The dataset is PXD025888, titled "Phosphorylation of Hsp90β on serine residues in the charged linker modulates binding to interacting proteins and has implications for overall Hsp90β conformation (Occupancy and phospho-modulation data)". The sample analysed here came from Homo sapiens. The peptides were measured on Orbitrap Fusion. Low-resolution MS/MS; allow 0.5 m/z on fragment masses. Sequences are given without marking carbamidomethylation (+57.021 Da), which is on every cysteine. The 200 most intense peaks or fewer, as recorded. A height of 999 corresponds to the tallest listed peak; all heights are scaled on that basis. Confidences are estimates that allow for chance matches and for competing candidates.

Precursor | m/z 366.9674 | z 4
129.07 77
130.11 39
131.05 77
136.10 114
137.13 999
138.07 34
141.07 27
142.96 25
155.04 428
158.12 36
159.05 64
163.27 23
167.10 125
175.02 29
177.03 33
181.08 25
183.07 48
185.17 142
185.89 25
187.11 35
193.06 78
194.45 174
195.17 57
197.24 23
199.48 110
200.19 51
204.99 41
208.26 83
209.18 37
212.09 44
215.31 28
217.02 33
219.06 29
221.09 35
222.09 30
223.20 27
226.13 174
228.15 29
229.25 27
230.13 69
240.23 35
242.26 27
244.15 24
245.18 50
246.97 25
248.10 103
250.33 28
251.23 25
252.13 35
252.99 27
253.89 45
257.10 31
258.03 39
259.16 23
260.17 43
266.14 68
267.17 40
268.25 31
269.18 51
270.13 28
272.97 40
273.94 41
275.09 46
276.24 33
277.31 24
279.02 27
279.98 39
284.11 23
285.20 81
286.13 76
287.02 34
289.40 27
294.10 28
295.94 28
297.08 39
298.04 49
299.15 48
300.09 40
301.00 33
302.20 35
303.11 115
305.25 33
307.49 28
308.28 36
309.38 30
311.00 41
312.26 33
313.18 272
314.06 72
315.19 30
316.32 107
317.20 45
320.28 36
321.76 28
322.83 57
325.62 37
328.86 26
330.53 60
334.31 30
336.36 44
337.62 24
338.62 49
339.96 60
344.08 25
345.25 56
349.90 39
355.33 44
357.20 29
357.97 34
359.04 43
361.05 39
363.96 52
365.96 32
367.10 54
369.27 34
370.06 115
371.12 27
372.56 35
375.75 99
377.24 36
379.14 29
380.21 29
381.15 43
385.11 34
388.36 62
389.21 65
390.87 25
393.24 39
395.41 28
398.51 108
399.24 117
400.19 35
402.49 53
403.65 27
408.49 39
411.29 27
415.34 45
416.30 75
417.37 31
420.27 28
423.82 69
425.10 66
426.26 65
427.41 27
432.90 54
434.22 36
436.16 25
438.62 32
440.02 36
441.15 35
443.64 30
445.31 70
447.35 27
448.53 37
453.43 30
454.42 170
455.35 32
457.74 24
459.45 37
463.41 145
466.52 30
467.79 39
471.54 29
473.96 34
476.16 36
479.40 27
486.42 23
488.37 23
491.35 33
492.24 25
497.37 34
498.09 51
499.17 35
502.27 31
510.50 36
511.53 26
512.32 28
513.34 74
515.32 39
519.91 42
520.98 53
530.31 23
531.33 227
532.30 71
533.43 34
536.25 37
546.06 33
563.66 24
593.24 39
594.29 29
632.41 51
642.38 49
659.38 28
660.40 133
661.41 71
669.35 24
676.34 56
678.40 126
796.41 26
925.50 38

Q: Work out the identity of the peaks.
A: 137.13 [y1-18], 155.04 [y1], 226.13 [y2], 285.20 [b2-18], 303.11 [b2], 313.18 [y3], 399.24 [b3-17 or b6^2], 416.30 [b3], 454.42 [b7-18^2], 463.41 [b7^2], 531.33 [b4], 532.30 [b4 M+1], 660.40 [b5], 661.41 [b5 M+1], 669.35 [y6], 925.50 [b7]

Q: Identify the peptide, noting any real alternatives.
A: {"R(+10)K(+8)LDEK(+8)ENLSAK(+8)": "99%"}